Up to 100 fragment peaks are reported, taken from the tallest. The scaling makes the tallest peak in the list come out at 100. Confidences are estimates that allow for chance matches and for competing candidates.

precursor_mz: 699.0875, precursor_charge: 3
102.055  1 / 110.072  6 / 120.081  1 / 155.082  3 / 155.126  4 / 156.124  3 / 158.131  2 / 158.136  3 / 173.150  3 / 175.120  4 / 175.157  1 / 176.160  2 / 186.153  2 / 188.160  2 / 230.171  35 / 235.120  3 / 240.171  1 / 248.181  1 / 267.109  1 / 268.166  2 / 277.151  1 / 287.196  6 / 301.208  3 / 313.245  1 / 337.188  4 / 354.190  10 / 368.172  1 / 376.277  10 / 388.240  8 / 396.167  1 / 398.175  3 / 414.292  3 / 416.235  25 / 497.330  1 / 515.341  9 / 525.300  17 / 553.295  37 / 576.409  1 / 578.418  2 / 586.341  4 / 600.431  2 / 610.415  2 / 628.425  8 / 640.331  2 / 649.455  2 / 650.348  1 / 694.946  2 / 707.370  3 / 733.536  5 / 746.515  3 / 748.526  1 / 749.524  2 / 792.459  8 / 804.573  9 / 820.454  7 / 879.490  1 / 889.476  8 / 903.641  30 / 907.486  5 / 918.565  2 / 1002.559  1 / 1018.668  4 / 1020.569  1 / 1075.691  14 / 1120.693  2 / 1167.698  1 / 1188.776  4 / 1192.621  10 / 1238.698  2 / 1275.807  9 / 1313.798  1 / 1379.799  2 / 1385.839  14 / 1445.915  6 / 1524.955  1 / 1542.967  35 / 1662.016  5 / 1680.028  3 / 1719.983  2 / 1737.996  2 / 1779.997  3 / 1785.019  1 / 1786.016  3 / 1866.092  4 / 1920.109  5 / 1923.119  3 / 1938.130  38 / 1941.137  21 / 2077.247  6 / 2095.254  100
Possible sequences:
  [+229.1629]-GEHPGLSIGDVAK[+229.1629]K[+229.1629], 99%
Modifications: a TMT 6/10/11-plex tag on the N-terminus, a TMT 6/10/11-plex tag on K13 and a TMT 6/10/11-plex tag on K14
Formula: C85[13C]12H162N21[15N]3O26
Monoisotopic mass: 2094.2406 Da
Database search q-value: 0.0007
Fragment annotation: 2095.254: prec, 553.295: b3, 1542.967: y11, 230.171: cleaved tag, 903.641: y4, 416.235: b2, 525.300: a3, 1075.691: y6, 354.190: b5²⁺, 376.277: y1, 1192.621: b10, 1275.807: y8, 804.573: y3, 388.240: a2, 889.476: b7-H2O, 792.459: a6, 820.454: b6, 110.072: imm H, 1445.915: y10, 287.196: b1, 733.536: y2, 907.486: b7, 1662.016: y12-H2O, 1188.776: y7, 1018.668: y5, 155.082: PG internal, 1680.028: y12, 235.120: HP internal, 707.370: b5, 1719.983: b13, 694.946: y9²⁺, 268.166: PGL internal, 277.151: b3²⁺, 879.490: a7, 1524.955: y11-H2O, 650.348: b4, 102.055: imm E, 267.109: EH internal, 1002.559: b8-H2O, 1020.569: b8

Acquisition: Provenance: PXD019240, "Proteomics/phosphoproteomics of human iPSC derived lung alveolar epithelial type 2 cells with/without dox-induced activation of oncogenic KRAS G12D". Sample: Homo sapiens. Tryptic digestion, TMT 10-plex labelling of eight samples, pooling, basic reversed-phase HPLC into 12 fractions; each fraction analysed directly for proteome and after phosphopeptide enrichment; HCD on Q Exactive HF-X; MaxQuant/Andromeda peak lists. Sample conditions: strain: iPSC line with NKX2-1 GFP and SFTPC tdTomato reporters; material: iPSC-derived alveolar epithelial type 2 cells; genotype: doxycycline-inducible KRAS G12D in AAVS1; extract: whole proteome; tmt mix: doxycycline vs vehicle. Enzymatic digestion was performed using trypsin. The experiment used Q Exactive HF-X as its mass spectrometer. Note that fragments of known charge are reported as if singly charged.